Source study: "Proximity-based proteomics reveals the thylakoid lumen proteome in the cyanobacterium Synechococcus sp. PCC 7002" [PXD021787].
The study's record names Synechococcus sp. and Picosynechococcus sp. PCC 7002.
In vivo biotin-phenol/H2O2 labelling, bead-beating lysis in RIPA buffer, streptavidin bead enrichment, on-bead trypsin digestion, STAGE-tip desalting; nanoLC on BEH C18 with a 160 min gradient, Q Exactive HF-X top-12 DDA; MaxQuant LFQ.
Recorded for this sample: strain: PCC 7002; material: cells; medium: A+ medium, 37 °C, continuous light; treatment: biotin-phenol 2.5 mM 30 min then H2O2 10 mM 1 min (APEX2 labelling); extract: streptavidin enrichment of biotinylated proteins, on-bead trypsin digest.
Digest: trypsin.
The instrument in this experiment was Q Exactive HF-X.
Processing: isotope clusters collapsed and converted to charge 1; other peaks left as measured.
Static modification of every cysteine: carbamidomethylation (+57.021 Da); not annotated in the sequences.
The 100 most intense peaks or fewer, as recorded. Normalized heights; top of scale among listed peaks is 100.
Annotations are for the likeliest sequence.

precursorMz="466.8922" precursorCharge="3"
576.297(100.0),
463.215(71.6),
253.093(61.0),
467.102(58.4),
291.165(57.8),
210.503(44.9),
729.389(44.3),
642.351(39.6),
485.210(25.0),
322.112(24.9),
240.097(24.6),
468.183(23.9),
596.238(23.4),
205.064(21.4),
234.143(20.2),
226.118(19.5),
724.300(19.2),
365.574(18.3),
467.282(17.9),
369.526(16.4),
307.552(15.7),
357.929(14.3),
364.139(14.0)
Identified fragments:
234.143 → y2 +SK
291.165 → y3 +G
463.215 → y5 +GD
576.297 → y6 +L
253.093 → b2 +DH
596.238 → b5 +SQQ
724.300 → b6 +Q
322.112 → b3-H2O
Call: DHSQQQVLGDGSK [99%]
Modifications: none | Monoisotopic mass: 1397.6535 Da | Cleavages seen: 7 of 12 | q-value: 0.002 | Cleavage: one end was not made by the enzyme